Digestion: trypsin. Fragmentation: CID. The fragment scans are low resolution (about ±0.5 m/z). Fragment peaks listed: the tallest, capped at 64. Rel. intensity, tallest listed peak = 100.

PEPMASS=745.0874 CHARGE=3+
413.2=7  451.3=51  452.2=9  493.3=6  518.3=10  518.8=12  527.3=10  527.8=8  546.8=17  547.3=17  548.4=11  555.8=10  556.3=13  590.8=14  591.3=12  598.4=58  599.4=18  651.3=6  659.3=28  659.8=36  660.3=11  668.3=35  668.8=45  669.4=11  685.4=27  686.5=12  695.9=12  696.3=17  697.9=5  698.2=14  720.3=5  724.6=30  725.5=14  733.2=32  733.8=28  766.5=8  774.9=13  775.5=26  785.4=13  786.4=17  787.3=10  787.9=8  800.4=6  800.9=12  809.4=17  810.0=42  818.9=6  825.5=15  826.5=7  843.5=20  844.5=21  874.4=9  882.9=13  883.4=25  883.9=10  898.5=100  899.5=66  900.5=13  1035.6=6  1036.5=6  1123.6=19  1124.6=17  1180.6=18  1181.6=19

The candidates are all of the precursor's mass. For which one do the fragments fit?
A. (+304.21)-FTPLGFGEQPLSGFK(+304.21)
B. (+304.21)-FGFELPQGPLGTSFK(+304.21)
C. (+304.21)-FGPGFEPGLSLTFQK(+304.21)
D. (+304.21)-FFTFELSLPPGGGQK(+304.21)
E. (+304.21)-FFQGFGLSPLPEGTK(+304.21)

Option B: (+304.21)-FGFELPQGPLGTSFK(+304.21). For the b and y ions, the match counts are 3 for A, 13 for B, 6 for C, 3 for D and 4 for E.

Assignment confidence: 0.99
Peaks accounted for: 451.3 -> y1; 527.3 -> y7(2+); 556.3 -> y8(2+); 590.8 -> b8(2+); 598.4 -> y2; 599.4 -> y2 isotope; 668.8 -> y10(2+); 685.4 -> y3; 686.5 -> y3 isotope; 696.3 -> b10(2+); 724.6 -> b11(2+); 774.9 -> b12(2+); 785.4 -> b4; 786.4 -> y4; 787.3 -> y4 isotope; 809.4 -> b13-H2O(2+); 818.9 -> b13(2+); 825.5 -> y5-H2O; 843.5 -> y5; 898.5 -> b5; 899.5 -> b5 isotope; 1035.6 -> y7-H2O; 1123.6 -> b7; 1124.6 -> b7 isotope; 1180.6 -> b8